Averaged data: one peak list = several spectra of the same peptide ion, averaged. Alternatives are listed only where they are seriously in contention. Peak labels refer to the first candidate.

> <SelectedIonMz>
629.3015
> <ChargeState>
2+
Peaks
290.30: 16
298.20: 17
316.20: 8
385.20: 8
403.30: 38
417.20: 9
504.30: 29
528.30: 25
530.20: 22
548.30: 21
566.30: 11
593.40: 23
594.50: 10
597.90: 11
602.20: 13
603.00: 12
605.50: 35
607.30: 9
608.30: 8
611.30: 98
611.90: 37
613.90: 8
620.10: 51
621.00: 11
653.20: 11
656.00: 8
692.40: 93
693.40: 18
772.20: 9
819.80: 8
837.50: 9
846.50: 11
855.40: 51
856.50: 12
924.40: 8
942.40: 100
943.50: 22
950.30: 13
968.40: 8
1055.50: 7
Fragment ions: 290.30 y2, 298.20 b3-H2O, 316.20 b3, 385.20 b4-H2O or y3-H2O, 403.30 y3 or b4, 504.30 y4, 528.30 y9^2, 548.30 b5-H2O, 566.30 b5, 605.50 y5, 620.10 parent-H2O^2, 653.20 b6, 692.40 y6, 693.40 y6 13C, 837.50 b8-H2O or y7-H2O, 855.40 y7 or b8, 924.40 y8-H2O, 942.40 y8, 943.50 y8 13C, 968.40 b9
Top hit: DSISYSTTIDR (very high, 99%)
Formula: C52H84N14O22
Backbone bonds with an ion: 6 of 10
From protein: Ribosome biogenesis protein tsr1 (tsr1, O13956)
Position in protein: 118-128
Residues whose order the peaks leave open: D1-S2, S4-Y5, T8-I9, D10-R11

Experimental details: Taxonomy: Schizosaccharomyces pombe. Fragmentation was carried out by CID. Fragment tolerance: 0.5 m/z.